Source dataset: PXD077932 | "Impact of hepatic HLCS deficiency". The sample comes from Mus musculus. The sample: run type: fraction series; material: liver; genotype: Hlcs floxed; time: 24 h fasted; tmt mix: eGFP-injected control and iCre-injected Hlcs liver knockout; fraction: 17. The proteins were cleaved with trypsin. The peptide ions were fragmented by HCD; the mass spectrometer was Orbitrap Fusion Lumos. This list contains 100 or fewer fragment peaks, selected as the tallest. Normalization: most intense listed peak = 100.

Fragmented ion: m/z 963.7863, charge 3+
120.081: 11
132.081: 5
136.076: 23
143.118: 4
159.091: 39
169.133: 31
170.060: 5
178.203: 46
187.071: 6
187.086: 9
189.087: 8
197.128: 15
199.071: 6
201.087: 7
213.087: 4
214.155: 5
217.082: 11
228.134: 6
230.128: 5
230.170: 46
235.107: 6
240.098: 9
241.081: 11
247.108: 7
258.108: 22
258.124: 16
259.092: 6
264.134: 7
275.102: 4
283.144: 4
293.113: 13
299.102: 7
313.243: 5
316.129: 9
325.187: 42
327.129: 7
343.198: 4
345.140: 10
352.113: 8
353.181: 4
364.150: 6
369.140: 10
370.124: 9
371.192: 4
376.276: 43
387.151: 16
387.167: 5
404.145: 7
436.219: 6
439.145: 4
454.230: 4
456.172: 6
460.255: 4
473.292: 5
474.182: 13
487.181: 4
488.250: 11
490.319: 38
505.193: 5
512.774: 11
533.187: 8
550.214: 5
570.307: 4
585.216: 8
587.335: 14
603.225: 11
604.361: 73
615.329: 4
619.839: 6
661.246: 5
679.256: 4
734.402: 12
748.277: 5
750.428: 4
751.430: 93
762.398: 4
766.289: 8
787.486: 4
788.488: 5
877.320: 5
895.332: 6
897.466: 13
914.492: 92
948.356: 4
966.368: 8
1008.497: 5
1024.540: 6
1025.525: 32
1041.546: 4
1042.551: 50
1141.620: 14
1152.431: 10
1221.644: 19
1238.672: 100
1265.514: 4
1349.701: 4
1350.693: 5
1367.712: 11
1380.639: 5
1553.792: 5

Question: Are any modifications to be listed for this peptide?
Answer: Yes, the peptide is modified: a TMT 6/10/11-plex tag on K22.

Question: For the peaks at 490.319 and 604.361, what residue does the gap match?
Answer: Between the peaks lies a gap of 114.042, matching asparagine (N), for which the residue mass is 114.043.

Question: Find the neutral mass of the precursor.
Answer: It is 2888.337 Da, since (m/z − 1.00728) × 3 gives that value.

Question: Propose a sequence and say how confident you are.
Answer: SEQEEYEAEGIAWEPVQYFNNK[TMT6plex] - firm

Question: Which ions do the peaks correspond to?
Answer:
120.081,immonium F
136.076,immonium Y
159.091,immonium W
169.133,int. PV-CO
187.071,int. EG
189.087,a2
197.128,int. PV
199.071,b2-H2O
201.087,int. EA
217.082,b2
228.134,int. VQ
230.128,int. AW-CO
230.170,intact tag
240.098,int. EQ-H2O
241.081,int. EE-H2O
258.108,int. EQ
258.124,int. AW
259.092,int. EE
275.102,int. EY-H2O
293.113,int. EY
316.129,int. WE
325.187,int. PVQ
327.129,b3-H2O
345.140,b3
364.150,int. YEA
369.140,int. EQE-H2O
371.192,int. AEGI
376.276,y1
387.151,int. EQE
387.167,int. AWE
454.230,int. EPVQ
456.172,b4-H2O
473.292,y2-NH3
474.182,b4
488.250,int. PVQY
490.319,y2
550.214,int. QEEY
585.216,b5-H2O
587.335,y3-NH3
603.225,b5
604.361,y3
619.839,y8²⁺
734.402,y4-NH3
748.277,b6-H2O
751.430,y4
766.289,b6
877.320,b7-H2O
895.332,b7
897.466,y5-NH3
914.492,y5
948.356,b8-H2O
966.368,b8
1025.525,y6-NH3
1042.551,y6
1141.620,y7
1152.431,b10
1221.644,y8-NH3
1238.672,y8
1265.514,b11
1349.701,y9-H2O
1350.693,y9-NH3
1367.712,y9
1553.792,y10

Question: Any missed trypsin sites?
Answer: None present.

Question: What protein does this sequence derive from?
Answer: Unconventional myosin-Ic (Myo1c, Q9WTI7), residues 456 to 477.

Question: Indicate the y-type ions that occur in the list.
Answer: y1, y2, y3, y4, y5, y6, y7, y8, y9 and y10.

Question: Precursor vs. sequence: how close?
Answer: Calculated m/z 963.7854 implies an error of +0.9 ppm.